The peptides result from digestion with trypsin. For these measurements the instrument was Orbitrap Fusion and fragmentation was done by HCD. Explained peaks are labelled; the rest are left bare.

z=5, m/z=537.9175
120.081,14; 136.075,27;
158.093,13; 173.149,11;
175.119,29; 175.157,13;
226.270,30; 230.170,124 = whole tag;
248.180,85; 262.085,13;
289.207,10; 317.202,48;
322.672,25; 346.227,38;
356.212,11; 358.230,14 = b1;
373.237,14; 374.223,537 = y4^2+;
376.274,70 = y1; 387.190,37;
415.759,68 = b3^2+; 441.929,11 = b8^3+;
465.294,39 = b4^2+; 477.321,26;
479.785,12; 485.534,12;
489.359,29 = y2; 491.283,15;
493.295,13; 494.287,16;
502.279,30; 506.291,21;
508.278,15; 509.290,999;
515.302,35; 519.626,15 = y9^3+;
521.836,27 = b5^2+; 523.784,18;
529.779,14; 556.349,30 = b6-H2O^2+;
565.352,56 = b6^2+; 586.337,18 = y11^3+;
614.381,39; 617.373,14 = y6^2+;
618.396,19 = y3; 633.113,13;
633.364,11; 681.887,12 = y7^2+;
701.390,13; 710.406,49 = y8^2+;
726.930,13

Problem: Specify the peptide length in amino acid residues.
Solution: Number of residues: 15.

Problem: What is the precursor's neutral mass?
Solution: It comes to 2684.551 Da, via (m/z − 1.00728) × 5.

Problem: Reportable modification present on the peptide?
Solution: Yep: a TMT 6/10/11-plex tag on the N-terminus, a TMT 6/10/11-plex tag on K2, a TMT 6/10/11-plex tag on K10 and a TMT 6/10/11-plex tag on K15.

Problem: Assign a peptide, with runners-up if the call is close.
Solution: [TMT6plex]-QK[TMT6plex]DVLSHGEK[TMT6plex]EEELK[TMT6plex]
Certainty: 0.99

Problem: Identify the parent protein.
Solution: Ninein (NIN, Q8N4C6), residues 1478 to 1492.

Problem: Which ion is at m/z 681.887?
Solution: Assignment for m/z 681.887: y7^2+, i.e. the last 7 residues (EKEEELK), charge 2+.